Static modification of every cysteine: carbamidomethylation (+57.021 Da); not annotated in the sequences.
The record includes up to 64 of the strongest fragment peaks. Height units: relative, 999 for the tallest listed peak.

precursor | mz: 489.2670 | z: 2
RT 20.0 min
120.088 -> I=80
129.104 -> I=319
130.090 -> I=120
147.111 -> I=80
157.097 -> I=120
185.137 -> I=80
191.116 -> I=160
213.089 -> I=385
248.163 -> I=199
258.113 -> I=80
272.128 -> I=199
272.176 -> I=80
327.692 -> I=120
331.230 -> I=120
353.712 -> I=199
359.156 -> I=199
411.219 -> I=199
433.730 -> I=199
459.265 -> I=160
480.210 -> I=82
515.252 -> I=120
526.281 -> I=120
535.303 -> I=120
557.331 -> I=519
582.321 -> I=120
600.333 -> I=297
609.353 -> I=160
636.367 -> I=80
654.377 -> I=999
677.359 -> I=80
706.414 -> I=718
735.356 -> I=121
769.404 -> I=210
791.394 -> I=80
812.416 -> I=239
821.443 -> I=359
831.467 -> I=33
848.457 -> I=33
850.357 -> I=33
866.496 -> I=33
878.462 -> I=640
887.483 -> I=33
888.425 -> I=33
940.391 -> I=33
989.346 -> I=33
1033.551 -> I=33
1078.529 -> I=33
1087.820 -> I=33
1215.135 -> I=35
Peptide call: VGDPVYVTK
Reliability: very strong
Molecular formula: C45H72N10O14
Mass error: -3.6 ppm
Share of listed intensity explained: 37%
Organism: Cicer arietinum
Order not fixed by the main ion series: V5-V7
Matched peaks:
129.10: a2
147.11: y1
157.10: b2
248.16: y2
272.13: b3
353.71: y6^2+
411.22: y7^2+
609.35: y5
706.41: y6
821.44: y7
878.46: y8

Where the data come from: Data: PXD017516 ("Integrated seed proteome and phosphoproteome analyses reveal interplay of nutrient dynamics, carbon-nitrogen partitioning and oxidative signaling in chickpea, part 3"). The sample is from Cicer arietinum. The sample: material: seed; extract: TiO2 phosphopeptide enrichment. The digest was prepared with trypsin. The mass spectrometer used for acquisition was TripleTOF 6600.